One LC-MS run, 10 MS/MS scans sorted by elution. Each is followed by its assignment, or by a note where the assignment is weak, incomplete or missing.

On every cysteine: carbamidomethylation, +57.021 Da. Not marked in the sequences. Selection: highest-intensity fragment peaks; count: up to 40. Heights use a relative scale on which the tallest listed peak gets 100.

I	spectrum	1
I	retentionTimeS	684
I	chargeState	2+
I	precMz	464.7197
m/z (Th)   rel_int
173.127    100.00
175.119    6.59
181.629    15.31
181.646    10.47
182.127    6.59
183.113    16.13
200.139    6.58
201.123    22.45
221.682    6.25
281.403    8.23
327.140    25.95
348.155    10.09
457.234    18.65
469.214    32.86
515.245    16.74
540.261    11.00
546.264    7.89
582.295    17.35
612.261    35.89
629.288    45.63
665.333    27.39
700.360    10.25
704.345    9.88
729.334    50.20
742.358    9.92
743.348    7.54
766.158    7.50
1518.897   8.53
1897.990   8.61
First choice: unknown

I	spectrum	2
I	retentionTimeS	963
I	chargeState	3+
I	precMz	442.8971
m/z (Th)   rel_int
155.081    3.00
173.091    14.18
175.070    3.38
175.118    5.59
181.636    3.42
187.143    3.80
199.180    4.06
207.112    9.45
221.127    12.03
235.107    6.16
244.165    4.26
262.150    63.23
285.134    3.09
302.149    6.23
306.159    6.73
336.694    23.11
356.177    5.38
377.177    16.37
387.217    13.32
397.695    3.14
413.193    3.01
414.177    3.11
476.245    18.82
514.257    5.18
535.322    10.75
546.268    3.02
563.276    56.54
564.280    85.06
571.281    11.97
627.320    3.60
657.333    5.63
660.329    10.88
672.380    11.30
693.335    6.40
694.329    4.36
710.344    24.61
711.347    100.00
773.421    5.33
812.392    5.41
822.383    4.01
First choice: RIEDGVEFHPK - tentative, 50%
Fragment ions: y2 at 244.165, b4 at 514.257, b5 at 571.281, y5 at 657.333
Apparently also in the isolation window: ATFSVDSR (2+), giving b2 at 173.091, y1 at 175.118, y2 at 262.150, y3 at 377.177, y4 at 476.245, y5 at 563.276, y6 at 710.344

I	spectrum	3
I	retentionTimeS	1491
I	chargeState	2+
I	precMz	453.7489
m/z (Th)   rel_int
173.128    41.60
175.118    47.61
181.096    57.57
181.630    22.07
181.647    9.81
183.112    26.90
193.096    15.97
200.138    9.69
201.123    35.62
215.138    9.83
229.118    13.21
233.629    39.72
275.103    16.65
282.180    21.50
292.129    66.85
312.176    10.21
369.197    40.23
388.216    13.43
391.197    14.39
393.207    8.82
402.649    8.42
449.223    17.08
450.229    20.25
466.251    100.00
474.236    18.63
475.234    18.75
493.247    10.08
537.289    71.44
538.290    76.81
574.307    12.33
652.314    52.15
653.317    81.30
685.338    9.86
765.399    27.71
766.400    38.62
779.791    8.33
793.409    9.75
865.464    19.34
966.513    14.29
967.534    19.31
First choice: unassigned

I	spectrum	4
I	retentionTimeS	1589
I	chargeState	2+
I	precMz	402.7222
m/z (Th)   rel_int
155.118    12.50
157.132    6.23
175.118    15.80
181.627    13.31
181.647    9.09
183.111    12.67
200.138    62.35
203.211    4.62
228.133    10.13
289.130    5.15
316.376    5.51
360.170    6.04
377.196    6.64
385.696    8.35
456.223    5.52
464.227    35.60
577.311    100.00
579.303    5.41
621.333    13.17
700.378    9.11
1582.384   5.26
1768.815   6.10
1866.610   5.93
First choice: NILSAMR - fairly confident, 85%
Chemical formula: C33H61N11O10S
Precursor mass error: -3.1 ppm
Fragment ions: y1 at 175.118, a2 at 200.138, b2 at 228.133, y2-NH3 at 289.130, y3-NH3 at 360.170, y3 at 377.196, y4 at 464.227, y5 at 577.311

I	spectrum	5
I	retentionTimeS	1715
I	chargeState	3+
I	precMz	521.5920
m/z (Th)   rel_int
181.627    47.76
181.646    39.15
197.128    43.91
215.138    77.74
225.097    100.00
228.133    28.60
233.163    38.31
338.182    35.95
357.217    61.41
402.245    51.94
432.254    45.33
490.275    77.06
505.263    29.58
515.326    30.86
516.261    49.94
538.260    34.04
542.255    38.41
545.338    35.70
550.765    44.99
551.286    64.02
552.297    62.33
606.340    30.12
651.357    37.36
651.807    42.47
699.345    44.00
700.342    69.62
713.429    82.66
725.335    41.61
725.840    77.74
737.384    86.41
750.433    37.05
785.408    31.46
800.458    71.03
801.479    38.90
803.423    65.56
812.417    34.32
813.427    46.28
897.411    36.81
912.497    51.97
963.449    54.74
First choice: IFTTHSLCGEEIR - tentative, 60%
Fragment ions: a2 at 233.163, y9-NH3 2+ at 542.255, y9 2+ at 550.765, y11 2+ at 651.807, y12 2+ at 725.335, y8 at 963.449

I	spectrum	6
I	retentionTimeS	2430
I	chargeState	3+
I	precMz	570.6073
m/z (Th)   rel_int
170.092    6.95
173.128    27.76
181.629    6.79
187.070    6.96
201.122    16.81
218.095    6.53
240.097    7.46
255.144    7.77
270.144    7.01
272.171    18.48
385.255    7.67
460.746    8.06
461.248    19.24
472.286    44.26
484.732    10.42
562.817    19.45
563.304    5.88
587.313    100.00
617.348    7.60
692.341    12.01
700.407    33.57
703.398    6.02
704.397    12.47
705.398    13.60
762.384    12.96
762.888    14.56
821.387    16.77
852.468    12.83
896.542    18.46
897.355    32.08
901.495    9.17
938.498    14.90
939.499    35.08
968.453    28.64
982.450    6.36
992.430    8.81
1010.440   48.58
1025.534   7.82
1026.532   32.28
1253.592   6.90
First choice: not identified
Seems to contain ions of: ADTIDHDELIDSIPR (3+), giving b2 at 187.070, y2 at 272.171, y3 at 385.255, y4 at 472.286, y5 at 587.313, b8 at 897.355, b9 at 1010.440

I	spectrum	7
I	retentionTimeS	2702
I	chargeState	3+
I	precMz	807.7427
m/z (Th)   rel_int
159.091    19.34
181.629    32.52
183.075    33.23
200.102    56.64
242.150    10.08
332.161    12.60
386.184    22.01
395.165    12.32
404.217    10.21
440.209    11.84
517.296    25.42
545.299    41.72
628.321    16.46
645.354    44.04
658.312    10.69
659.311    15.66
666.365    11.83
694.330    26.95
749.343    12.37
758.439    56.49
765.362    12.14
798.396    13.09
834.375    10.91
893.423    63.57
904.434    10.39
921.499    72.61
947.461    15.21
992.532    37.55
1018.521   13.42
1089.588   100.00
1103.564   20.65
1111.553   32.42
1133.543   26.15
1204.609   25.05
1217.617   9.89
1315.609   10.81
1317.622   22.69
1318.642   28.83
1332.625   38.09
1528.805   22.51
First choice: none found

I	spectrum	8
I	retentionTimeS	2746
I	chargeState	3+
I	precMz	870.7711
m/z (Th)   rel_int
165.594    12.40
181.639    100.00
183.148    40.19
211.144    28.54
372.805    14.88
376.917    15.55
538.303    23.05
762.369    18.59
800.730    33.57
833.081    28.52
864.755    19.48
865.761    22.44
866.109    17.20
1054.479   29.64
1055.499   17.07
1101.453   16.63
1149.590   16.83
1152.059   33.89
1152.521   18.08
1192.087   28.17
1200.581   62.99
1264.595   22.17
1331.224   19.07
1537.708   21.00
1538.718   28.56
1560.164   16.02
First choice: not identified

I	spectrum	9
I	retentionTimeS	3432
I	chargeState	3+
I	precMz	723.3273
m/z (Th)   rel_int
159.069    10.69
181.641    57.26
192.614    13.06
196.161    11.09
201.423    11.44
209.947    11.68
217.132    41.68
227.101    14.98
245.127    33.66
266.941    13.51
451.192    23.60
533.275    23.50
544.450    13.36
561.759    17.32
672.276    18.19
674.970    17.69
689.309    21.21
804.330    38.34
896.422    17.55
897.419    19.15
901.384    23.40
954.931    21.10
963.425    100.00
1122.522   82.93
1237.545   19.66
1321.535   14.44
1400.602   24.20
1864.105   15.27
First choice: unassigned

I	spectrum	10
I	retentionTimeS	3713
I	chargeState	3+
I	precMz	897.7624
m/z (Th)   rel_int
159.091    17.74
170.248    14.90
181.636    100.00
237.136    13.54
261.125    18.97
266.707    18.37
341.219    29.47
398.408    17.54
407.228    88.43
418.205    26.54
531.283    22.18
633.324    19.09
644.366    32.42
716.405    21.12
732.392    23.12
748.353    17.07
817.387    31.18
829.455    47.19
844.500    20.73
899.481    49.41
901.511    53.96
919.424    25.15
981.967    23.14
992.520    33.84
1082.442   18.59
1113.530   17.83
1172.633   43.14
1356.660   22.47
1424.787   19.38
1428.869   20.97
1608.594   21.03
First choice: not identified

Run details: Organism: Saccharomyces cerevisiae. Sample conditions: strain: BY4741; material: isolated vacuoles; genotype: vps35 deletion; time: stationary phase. The protease here was trypsin. Recorded with HCD fragmentation (instrument: Orbitrap Eclipse).